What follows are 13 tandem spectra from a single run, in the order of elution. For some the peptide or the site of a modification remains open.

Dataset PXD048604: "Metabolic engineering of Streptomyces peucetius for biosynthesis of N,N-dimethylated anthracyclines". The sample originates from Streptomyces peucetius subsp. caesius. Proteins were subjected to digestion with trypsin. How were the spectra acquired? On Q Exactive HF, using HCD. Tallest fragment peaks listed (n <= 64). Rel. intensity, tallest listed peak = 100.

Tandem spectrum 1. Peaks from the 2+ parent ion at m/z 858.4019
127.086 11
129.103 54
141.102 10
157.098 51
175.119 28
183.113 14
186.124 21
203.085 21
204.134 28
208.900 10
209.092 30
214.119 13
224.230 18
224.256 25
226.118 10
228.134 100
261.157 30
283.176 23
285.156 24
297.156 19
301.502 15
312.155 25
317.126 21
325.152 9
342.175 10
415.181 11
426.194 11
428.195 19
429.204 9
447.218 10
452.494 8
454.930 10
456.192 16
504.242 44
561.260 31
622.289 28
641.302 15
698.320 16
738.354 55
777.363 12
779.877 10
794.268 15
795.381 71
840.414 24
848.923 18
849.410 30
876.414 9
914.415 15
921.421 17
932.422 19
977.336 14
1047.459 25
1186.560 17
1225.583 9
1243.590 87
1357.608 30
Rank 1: GVAMNPVDHPH(+57.02)GGGEGK
ID confidence: low, 40%
Also possible: GVAMNPVDHPHGGGE(+57.02)GK [very low, 15%]; GVAMNPVDHPHGGGEGK(+57.02) [very low, 15%]
Peak labels, taking the likeliest candidate:
129.103 a2
157.098 b2
186.124 y2-H2O
203.085 internal AM
204.134 y2
228.134 b3
312.155 internal PVD
317.126 internal AMN
429.204 y5-H2O
447.218 y5
456.192 b5-NH3
504.242 y6
622.289 y12(2+)
698.320 y7
777.363 y8-H2O
795.381 y8
849.410 p-H2O(2+)
914.415 y9-H2O
921.421 b9
932.422 y9
1047.459 y10
1225.583 y12-H2O
1243.590 y12
1357.608 y13

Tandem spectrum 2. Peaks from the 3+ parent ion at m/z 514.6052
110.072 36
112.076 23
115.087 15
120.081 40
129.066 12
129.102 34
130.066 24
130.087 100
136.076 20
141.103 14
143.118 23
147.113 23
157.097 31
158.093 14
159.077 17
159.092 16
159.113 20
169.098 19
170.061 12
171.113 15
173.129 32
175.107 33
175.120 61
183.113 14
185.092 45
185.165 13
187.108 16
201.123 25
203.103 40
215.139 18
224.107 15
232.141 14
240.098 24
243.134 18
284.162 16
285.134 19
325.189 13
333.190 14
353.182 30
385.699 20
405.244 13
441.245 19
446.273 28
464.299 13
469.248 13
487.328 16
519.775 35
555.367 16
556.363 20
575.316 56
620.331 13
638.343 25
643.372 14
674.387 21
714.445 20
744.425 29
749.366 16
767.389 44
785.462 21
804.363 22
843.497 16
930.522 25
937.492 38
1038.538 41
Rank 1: TTTTVTGIEM(+57.02)FRK
ID confidence: moderate, 70%
Peak labels:
120.081 Imm-F
129.102 y1-H2O
130.087 y1-NH3
147.113 y1
175.107 a2
185.092 b2-H2O
203.103 b2
469.248 y7(2+)
519.775 y8(2+)
620.331 y4-H2O
638.343 y4
749.366 y5-H2O
767.389 y5
937.492 y7
1038.538 y8

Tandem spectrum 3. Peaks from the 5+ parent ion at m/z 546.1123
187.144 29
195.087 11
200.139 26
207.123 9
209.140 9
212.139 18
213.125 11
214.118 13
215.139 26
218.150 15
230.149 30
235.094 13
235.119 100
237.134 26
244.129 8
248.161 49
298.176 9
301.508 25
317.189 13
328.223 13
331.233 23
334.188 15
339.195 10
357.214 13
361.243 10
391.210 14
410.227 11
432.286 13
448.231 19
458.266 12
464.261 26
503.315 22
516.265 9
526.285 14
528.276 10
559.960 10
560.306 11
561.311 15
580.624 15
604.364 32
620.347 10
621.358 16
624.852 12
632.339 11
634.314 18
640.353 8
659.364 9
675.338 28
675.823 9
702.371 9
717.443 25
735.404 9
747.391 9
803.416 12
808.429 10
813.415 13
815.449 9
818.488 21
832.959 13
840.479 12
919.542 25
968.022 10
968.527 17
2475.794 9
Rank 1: TKPHVNIGTIGHIDHGKTTLTAAITK with an M+2 precursor
ID confidence: very high, 98%
Peak labels:
212.139 b2-H2O
213.125 b2-NH3
230.149 b2
244.129 internal TAA
248.161 y2
334.188 internal PHV
339.195 b6(2+)
357.214 internal LTAA
361.243 y3
432.286 y4
448.231 internal PHVN
464.261 b4
503.315 y5
559.960 b16(3+)
561.311 internal PHVNI
604.364 y6
621.358 y12(2+)
659.364 b6-H2O
717.443 y7
818.488 y8
919.542 y9
968.022 y19(2+)
968.527 y19(2+) 13C

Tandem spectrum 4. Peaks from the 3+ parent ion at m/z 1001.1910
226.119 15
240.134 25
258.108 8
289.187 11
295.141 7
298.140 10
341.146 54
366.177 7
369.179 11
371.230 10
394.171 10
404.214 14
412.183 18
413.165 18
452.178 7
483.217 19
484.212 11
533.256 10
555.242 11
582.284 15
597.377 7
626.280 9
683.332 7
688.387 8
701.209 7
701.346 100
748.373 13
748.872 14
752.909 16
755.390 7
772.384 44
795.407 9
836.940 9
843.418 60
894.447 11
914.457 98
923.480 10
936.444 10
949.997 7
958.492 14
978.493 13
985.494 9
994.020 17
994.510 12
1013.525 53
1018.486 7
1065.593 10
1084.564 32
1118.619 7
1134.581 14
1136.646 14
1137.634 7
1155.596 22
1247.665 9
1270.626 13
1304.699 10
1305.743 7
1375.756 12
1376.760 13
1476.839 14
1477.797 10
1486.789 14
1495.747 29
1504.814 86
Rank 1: EKLGVGVRPEAPAAEPGADAAVAAAPAEDAAK with an M+2 precursor
ID confidence: very high, 99%
Peak labels:
226.119 internal PGA
240.134 b2-H2O
258.108 internal ADA
289.187 y3
298.140 internal PEA
341.146 internal PGAD
369.179 internal EAPA
371.230 b3
404.214 y4
412.183 internal PGADA
413.165 internal PAED
483.217 internal PGADAA
533.256 y5
555.242 internal PAEDAA
683.332 y7-H2O
688.387 b14(2+)
701.346 y7
748.373 y17(2+)
748.872 y17(2+) 13C
752.909 b15(2+)
772.384 y8
843.418 y9
914.457 y10
958.492 b20(2+)
985.494 b21-NH3(2+)
994.020 b21(2+)
994.510 p-H2O(3+)
1013.525 y11
1084.564 y12
1136.646 b11
1155.596 y13
1270.626 y14
1375.756 b14
1376.760 b14 13C
1486.789 b15-H2O
1495.747 y17
1504.814 b15

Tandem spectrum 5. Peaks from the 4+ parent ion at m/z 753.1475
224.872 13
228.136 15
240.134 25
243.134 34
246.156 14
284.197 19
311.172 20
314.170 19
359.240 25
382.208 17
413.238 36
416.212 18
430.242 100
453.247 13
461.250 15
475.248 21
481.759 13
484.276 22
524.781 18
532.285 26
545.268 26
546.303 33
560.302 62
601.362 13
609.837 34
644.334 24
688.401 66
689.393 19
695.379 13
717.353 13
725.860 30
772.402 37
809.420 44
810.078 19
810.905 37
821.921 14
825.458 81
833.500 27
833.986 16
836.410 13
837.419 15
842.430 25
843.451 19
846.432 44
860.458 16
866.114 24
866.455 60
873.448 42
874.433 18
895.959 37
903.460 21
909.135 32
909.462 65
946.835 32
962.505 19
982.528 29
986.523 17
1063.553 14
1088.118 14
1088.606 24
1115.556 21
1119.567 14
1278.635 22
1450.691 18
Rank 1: AVLEAVGDRAHVVAGIGTNDTHHSIELAR with an M+1 precursor
ID confidence: very high, 99%
Peak labels:
228.136 internal AVG
243.134 internal LE
246.156 y2
284.197 b3
314.170 internal LEA
359.240 y3
413.238 b4
481.759 y8(2+)
484.276 b5
532.285 y9(2+)
560.302 b11(2+)
601.362 y5
609.837 b12(2+)
688.401 y6
717.353 y13-NH3(2+)
725.860 y13(2+)
809.420 y23(3+)
810.905 y15(2+)
825.458 y7
837.419 y16-H2O(2+)
842.430 y24(3+)
846.432 y16(2+)
866.114 y25(3+)
866.455 y25(3+) 13C
895.959 y17(2+)
909.135 y26(3+)
909.462 y26(3+) 13C
946.835 y27(3+)
962.505 y8
982.528 b10
1063.553 y9
1450.691 y13

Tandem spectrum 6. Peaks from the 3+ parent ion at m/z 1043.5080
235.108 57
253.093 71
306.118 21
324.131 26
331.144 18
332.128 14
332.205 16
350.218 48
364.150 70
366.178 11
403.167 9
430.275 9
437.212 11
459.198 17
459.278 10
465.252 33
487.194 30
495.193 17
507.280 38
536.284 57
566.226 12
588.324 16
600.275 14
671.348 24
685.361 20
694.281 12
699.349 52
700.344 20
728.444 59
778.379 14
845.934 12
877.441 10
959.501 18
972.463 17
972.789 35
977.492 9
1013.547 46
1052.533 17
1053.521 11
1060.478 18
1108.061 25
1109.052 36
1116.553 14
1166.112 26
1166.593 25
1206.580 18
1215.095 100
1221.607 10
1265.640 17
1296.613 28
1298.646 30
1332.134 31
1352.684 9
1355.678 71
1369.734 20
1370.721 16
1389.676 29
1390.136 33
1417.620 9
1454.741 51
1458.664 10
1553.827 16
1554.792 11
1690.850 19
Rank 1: VLHDAYPDLNEASAFDQIDKAPEERQR with an M+1 precursor
ID confidence: high, 90%
Peak labels:
324.131 internal HDA
332.205 b3-H2O
350.218 b3
366.178 internal LHD
459.278 y3
465.252 b4
487.194 internal HDAY
507.280 y8(2+)
536.284 b5
588.324 y4
685.361 y11(2+)
699.349 b6
700.344 y5-NH3
778.379 b7-H2O
972.463 y25(3+)
972.789 y25(3+) 13C
1013.547 y8
1109.052 y19(2+)
1206.580 y21-NH3(2+)
1215.095 y21(2+)
1296.613 y22(2+)
1332.134 y23(2+)
1352.684 y11-NH3
1369.734 y11
1389.676 y24(2+)

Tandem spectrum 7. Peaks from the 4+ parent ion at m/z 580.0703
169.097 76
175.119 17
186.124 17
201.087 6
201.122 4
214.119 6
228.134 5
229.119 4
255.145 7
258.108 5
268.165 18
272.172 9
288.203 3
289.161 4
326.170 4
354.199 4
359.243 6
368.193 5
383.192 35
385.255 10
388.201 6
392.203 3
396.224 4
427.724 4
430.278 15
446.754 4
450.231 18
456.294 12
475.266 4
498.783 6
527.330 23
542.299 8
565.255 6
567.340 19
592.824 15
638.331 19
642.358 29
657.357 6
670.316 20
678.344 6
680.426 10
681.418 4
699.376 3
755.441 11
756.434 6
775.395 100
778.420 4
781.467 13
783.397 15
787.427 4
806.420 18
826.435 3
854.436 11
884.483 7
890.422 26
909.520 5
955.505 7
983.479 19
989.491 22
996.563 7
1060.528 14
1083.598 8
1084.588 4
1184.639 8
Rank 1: AGKFAYPAINVTSSQTLHAALR with an M+1 precursor
ID confidence: very high, 99%
Peak labels:
175.119 y1
288.203 y2
359.243 y3
368.193 b7(2+)
396.224 internal PAIN
430.278 y4
446.754 y8-NH3(2+)
475.266 b5
498.783 y9(2+)
542.299 y10(2+)
567.340 y5
592.824 y11(2+)
638.331 b6
642.358 y12(2+)
680.426 y6
699.376 y13(2+)
778.420 a8
781.467 y7
806.420 b8
909.520 y8
996.563 y9
1083.598 y10
1184.639 y11

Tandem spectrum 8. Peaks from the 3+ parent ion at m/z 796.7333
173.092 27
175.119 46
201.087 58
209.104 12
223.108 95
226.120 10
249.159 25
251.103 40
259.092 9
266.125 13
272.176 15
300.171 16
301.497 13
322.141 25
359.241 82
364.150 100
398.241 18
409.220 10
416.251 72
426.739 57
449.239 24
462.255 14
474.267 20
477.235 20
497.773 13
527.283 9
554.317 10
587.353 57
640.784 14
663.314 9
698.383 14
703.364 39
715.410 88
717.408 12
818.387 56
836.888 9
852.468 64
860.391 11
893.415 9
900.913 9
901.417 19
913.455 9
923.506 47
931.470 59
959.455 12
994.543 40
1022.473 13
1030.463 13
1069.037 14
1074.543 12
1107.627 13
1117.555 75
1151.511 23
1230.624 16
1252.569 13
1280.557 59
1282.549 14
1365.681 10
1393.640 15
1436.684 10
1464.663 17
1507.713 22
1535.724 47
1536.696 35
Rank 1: SYAAGRWTEEELAAHQLDALR with an M+1 precursor
ID confidence: very high, 99%
Peak labels:
175.119 y1
209.104 internal AH
223.108 a2
251.103 b2
259.092 internal EE
266.125 internal HQ
322.141 b3
359.241 y3
426.739 y7(2+)
462.255 y8(2+)
474.267 y4
497.773 y9(2+)
554.317 y10(2+)
587.353 y5
640.784 b11(2+)
698.383 y6-NH3
715.410 y6
836.888 b15(2+)
852.468 y7
900.913 b16(2+)
901.417 b16(2+) 13C
923.506 y8
994.543 y9
1022.473 b9
1069.037 y19(2+)
1107.627 y10
1151.511 b10
1280.557 b11
1393.640 b12
1436.684 a13
1464.663 b13
1507.713 a14
1535.724 b14

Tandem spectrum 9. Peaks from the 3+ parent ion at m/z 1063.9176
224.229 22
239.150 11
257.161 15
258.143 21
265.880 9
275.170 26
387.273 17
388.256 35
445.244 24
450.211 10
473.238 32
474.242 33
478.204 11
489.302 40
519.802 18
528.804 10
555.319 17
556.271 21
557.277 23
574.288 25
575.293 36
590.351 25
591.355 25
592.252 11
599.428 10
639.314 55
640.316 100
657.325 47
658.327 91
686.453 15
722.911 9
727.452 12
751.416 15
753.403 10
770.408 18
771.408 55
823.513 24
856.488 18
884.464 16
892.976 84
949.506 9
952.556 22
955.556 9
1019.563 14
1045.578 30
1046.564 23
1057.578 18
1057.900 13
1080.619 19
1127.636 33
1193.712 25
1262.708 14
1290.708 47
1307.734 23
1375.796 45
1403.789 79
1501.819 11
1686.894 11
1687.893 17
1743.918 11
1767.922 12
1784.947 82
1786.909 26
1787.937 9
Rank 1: VRLTSGIEVTAYIPGEGHNLQEHSIVLVR with an M+2 precursor
ID confidence: very high, 99%
Peak labels:
239.150 b2-NH3
257.161 y2-NH3
258.143 internal SGI
387.273 y3
445.244 internal AYIP
478.204 internal PGEGH
519.802 b10-H2O(2+)
528.804 b10(2+)
555.319 b11-H2O(2+)
592.252 internal PGEGHN
599.428 y5
686.453 y6
722.911 y12(2+)
727.452 b7
751.416 y13(2+)
823.513 y7
856.488 b8
884.464 y16-NH3(2+)
892.976 y16(2+)
949.506 y17(2+)
952.556 y8
955.556 b9
1057.578 p-NH3(3+)
1080.619 y9
1127.636 b11
1193.712 y10
1262.708 a12
1290.708 b12
1307.734 y11
1375.796 a13
1403.789 b13
1501.819 y13
1686.894 b16
1687.893 y15
1743.918 b17
1767.922 y16-NH3
1784.947 y16

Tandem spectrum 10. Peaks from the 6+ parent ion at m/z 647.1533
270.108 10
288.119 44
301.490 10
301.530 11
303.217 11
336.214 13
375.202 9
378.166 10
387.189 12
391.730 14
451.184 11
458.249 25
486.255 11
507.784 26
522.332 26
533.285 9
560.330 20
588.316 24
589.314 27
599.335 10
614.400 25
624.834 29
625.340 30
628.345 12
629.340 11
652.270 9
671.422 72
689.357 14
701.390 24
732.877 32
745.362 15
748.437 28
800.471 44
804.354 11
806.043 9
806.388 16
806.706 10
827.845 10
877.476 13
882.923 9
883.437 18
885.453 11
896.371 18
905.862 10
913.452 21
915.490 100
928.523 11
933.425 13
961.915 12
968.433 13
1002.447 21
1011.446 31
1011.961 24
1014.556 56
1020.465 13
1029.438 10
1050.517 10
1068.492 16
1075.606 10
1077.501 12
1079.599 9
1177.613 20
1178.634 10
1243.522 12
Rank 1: VLDSAIANAAHNYDHSDASSLFISEAYVDEGPTLKR with an M+1 precursor
ID confidence: high, 90%
Peak labels:
270.108 internal SEA-H2O
288.119 internal SEA
303.217 y2
336.214 y6(2+)
378.166 internal YVD
387.189 internal LDSA
391.730 y7-H2O(2+)
451.184 internal SEAY
458.249 y8(2+)
486.255 b5
507.784 y9(2+)
589.314 y10(2+)
599.335 b6
614.400 y5
624.834 y11(2+)
625.340 y11(2+) 13C
671.422 y6
689.357 y12(2+)
732.877 y13(2+)
800.471 y7
915.490 y8
933.425 b18(2+)
968.433 b19-NH3(2+)
1011.446 b20-H2O(2+)
1011.961 b20-NH3(2+)
1014.556 y9
1020.465 b20(2+)
1068.492 b21-NH3(2+)
1177.613 b12

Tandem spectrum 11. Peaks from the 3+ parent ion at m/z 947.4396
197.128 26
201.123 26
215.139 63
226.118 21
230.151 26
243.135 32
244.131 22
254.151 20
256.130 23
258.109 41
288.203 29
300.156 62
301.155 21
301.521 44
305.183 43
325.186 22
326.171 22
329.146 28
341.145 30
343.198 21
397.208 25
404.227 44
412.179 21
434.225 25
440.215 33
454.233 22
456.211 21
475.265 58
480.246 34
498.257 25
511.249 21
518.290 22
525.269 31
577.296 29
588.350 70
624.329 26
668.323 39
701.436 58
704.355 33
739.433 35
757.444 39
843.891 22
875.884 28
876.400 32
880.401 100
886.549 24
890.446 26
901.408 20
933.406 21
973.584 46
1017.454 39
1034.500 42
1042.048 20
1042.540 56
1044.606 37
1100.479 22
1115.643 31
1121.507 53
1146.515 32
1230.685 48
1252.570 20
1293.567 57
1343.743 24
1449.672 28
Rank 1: LADAATVFWN(+0.98)GPM(+15.99)GVFEHPDYAEGTK
ID confidence: high, 85%
Peak labels:
230.151 y2-H2O
244.131 y5-H2O(2+)
258.109 internal ADA
300.156 b3
305.183 y3
329.146 internal ADAA
343.198 internal AATV
434.225 y4
525.269 b6-H2O
624.329 b7-H2O
668.323 y6
843.891 y16-CH4SO(2+)
875.884 y16(2+)
880.401 y8
901.408 y17-CH4SO(2+)
933.406 y17(2+)
1017.454 y9
1146.515 y10
1293.567 y11
1449.672 y13

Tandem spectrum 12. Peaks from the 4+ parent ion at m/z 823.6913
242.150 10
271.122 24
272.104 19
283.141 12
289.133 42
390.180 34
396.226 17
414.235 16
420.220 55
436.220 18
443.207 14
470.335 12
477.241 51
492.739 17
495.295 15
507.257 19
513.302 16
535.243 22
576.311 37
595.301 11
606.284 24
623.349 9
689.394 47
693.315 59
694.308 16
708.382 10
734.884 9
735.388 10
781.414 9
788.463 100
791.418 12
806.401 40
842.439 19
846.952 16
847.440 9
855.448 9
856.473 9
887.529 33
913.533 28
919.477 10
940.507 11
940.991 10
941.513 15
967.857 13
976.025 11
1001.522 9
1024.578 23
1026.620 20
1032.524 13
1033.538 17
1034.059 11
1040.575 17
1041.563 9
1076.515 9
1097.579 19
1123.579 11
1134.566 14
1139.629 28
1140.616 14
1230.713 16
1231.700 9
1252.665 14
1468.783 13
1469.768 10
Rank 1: C(+57.02)KTPFHNVIKDAGIQLSEIDHVVLVGGSTR with an M+1 precursor
ID confidence: very high, 99%
Peak labels:
242.150 internal IQ
271.122 b2-H2O
272.104 b2-NH3
289.133 b2
390.180 b3
420.220 y4
443.207 b7(2+)
477.241 y5
492.739 b8(2+)
576.311 y6
595.301 internal PFHNV
689.394 y7
708.382 internal PFHNVI
734.884 b13(2+)
735.388 b13(2+) 13C
788.463 y8
791.418 b14(2+)
846.952 y16-NH3(2+)
855.448 b15(2+)
887.529 y9
940.507 y18(2+)
967.857 y27(3+)
976.025 y19(2+)
1001.522 y28(3+)
1024.578 y10
1033.538 y20(2+)
1097.579 y21(2+)
1139.629 y11
1468.783 y14

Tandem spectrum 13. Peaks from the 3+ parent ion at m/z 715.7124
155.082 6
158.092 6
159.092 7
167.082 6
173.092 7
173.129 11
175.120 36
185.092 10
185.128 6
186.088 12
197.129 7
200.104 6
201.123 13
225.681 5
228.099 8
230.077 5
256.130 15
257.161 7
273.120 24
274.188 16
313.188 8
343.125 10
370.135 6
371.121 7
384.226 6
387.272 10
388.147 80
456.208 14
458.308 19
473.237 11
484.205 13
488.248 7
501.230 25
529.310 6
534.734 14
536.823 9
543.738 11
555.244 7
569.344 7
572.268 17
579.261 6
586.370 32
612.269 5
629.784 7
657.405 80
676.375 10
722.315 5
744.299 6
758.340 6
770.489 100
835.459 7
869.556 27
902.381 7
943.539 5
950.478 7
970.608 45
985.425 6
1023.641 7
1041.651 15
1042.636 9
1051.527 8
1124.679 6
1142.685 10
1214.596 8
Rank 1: (+57.02)-TNDIAGDGTTTATVLAQALVR
ID confidence: moderate, 65%
Peak labels:
155.082 internal TA-H2O
158.092 y1-NH3
173.092 internal TA
173.129 internal TV-CO
175.120 y1
185.128 internal IA
200.104 internal AQ
201.123 internal TV
230.077 internal ND
257.161 y2-NH3
273.120 b2
274.188 y2
313.188 internal LAQ
370.135 b3-H2O
371.121 b3-NH3
384.226 internal LAQA
387.272 y3
388.147 b3
458.308 y4
473.237 a4
484.205 b4-NH3
501.230 b4
555.244 b5-NH3
569.344 y5-NH3
572.268 b5
586.370 y5
612.269 b6-NH3
657.405 y6
770.489 y7
869.556 y8
902.381 b9
970.608 y9
985.425 b10-H2O
1023.641 y10-H2O
1041.651 y10
1124.679 y11-H2O
1142.685 y11